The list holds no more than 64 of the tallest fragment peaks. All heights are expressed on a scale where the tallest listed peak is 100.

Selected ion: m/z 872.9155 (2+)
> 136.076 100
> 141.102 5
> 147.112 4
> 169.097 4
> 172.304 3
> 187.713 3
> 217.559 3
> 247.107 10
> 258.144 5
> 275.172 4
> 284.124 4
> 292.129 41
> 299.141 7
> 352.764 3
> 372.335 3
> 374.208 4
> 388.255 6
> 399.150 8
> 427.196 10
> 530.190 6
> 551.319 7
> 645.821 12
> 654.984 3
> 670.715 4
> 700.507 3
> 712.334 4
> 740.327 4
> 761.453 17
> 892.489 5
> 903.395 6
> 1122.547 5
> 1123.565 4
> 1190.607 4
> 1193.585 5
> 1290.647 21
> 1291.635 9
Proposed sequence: AGYYPADDMPLYLQK
ID confidence: firm, 99%
Molecular formula: C81H117N17O24S
Theoretical neutral mass: 1743.8178 Da
Precursor mass error: -0.8 ppm
Share of listed intensity explained: 76%
Measured neutral mass: 1743.816 Da
Order not fixed by the main ion series: A1-Y3, P10-L11
What each peak is: y1 = 147.112, y2 = 275.172, y3 = 388.255, y4 = 551.319, y6 = 761.453, y7 = 892.489, y9 = 1122.547, y10 = 1193.585, y11 = 1290.647, y11(2+) = 645.821, b3 = 292.129, y2-NH3 = 258.144, PA-CO internal = 141.102, PA internal = 169.097, PAD internal = 284.124, PLY internal = 374.208, PADD internal = 399.150, PADDM internal = 530.190, immonium Y = 136.076

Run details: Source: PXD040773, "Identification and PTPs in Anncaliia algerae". The sample originates from Anncaliia algerae. The study sought new polar tube proteins of the microsporidian Anncaliia algerae. Polar tubes were purified from germinated spores, and their proteins were extracted in three ways (total extract, SDS extract, and sequential SDS then DTT extract) and identified by LC-MS/MS. Spores germinated 2 h at 20 °C; polar tubes sonicated and purified by centrifugation; proteins extracted (total SDS/DTT, SDS, or sequential SDS then DTT), trypsin digested; nano-LC C18, Q Exactive HF-X, data-dependent acquisition, Mascot search. Recorded for this sample: material: purified polar tubes from germinated spores; extract: sequential extract: 2.5% SDS, then 2.5% SDS with 100 mM DTT. The peptides come from proteins digested with trypsin. Fragmentation method: HCD.